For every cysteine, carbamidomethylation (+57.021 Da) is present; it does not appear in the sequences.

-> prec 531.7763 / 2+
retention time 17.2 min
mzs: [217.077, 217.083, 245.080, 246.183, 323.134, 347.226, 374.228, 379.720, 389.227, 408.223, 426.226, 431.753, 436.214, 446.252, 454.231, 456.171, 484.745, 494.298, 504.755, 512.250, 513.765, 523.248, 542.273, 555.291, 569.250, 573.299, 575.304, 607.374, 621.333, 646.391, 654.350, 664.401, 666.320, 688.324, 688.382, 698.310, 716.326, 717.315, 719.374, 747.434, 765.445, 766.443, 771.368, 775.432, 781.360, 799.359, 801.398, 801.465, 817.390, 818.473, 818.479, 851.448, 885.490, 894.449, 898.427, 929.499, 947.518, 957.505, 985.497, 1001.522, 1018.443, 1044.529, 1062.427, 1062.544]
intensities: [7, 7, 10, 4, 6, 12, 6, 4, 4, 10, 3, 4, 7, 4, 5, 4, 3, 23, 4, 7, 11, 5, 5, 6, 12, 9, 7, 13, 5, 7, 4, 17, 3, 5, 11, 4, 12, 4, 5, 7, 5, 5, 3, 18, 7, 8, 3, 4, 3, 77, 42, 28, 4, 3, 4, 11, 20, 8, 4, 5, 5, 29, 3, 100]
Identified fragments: 1062.544: precursor | 818.479: y8 | 494.298: y4 | 947.518: y9 | 664.401: y6 | 607.374: y5 | 569.250: b6 | 716.326: b7 | 347.226: y3 | 929.499: y9-H2O | 245.080: b2 | 799.359: b8-H2O | 217.083: a2 | 747.434: y7 | 646.391: y6-H2O | 374.228: y7(2+) | 688.324: a7 | 698.310: b7-H2O | 801.465: y8-NH3 | 456.171: b5 | 898.427: b9-H2O | 246.183: y2
Proposed peptide: DEAT[Dehydrated]GLFTVK - medium

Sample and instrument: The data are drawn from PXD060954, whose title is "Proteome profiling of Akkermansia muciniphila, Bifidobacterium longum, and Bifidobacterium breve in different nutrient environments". Sample species: Akkermansia muciniphila ATCC BAA-835. Cleavage enzyme: trypsin. The data come from timsTOF Pro.